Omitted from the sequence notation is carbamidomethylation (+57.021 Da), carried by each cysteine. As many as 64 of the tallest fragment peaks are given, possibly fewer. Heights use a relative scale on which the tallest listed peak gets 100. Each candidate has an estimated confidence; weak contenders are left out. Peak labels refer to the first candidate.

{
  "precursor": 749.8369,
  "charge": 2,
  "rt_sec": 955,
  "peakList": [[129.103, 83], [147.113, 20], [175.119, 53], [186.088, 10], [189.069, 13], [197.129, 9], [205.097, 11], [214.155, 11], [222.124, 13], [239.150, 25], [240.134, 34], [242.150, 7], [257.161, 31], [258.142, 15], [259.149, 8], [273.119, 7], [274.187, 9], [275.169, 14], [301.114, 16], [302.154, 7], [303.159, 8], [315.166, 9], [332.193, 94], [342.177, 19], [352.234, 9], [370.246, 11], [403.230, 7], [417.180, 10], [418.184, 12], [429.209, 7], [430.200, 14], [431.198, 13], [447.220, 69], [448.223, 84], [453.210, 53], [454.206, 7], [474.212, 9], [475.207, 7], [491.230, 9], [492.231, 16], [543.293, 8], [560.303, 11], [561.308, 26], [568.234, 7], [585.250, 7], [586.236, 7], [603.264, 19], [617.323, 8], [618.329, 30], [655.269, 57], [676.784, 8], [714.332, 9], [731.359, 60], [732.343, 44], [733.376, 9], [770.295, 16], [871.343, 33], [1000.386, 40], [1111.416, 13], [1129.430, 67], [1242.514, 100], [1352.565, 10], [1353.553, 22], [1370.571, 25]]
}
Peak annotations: y1 +R at 175.119, y3 +YD at 453.210, y4 +D at 568.234, y5 +S at 655.269, y6 +D at 770.295, y7 +T at 871.343, y8 +E at 1000.386, y9 +E at 1129.430, y10 +I at 1242.514, y11 +Q at 1370.571, b2 +KQ at 257.161, b3 +I at 370.246, y2-17 at 273.119, y9-18 at 1111.416, y11-18 at 1352.565, y11-17 at 1353.553, y11-18(2+) at 676.784, b2-18 at 239.150, b2-17 at 240.134, b3-18 at 352.234, QI-28 internal at 214.155, QI internal at 242.150
Likeliest peptide: KQIEETDSDYDR
Estimated probability: 0.99
Modifications: none
Formula: C61H95N17O27
Calculated mass: 1497.6583 Da
Cleavages seen: 10 of 11
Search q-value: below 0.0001
Precursor neutral mass: 1497.659 Da
Stretches of unproven order: Y10-D11

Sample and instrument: Species sampled: Moorella thermoacetica ATCC 39073. Digestion was done with trypsin. Instrument and fragmentation method: Orbitrap Fusion Lumos, HCD.